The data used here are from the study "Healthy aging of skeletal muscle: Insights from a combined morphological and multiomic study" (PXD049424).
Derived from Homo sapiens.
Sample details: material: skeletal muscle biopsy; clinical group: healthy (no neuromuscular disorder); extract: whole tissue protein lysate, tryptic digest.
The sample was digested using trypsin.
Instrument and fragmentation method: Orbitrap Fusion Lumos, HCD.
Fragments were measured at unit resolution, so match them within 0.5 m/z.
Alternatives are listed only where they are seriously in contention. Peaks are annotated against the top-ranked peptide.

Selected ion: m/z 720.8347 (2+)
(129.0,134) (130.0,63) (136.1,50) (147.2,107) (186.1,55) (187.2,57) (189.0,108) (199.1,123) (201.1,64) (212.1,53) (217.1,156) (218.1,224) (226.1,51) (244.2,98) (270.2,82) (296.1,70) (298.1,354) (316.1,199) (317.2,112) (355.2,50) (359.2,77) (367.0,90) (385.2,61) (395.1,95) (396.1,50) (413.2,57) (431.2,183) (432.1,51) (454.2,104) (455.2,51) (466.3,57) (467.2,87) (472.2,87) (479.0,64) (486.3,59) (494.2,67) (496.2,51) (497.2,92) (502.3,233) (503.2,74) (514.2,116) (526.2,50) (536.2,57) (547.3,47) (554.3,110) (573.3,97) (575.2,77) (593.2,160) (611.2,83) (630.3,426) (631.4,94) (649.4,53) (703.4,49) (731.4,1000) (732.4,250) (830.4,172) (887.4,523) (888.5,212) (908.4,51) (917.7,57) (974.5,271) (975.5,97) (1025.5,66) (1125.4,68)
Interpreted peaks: 147.2 y1 +K, 218.1 y2 +A, 317.2 y3 +V, 431.2 y4 +N, 502.3 y5 +A, 573.3 y6 +A, 630.3 y7 +G, 731.4 y8 +T, 830.4 y9 +V, 887.4 y10 +G, 974.5 y11 +S, 1125.4 y12 +C[Trioxidation], 217.1 b2 +DT, 316.1 b3 +V, 467.2 b4 +C[Trioxidation], 611.2 b6 +SG, 129.0 y1-H2O, 201.1 y2-NH3, 413.2 y4-H2O, 199.1 b2-H2O, 298.1 b3-H2O, 536.2 b5-H2O, 593.2 b6-H2O, 189.0 a2, 526.2 a5, 554.3 b5 or y12-H2O^2, 432.1 y4+i, 503.2 y5+i, 631.4 y7+i, 732.4 y8+i, 888.5 y10+i, 975.5 y11+i
Peptide: DTVC[Trioxidation]SGVTGAANVAK, fairly high, 90%
Modifications: trioxidation on C4; Molecular formula: C56H97N17O25S; Theoretical neutral mass: 1439.6562 Da; Precursor error: -1.0 ppm; Explained intensity: 73%; Bond coverage: 13 of 14; Protein match: Perilipin-4 (PLIN4, Q96Q06); Precursor neutral mass: 1439.655 Da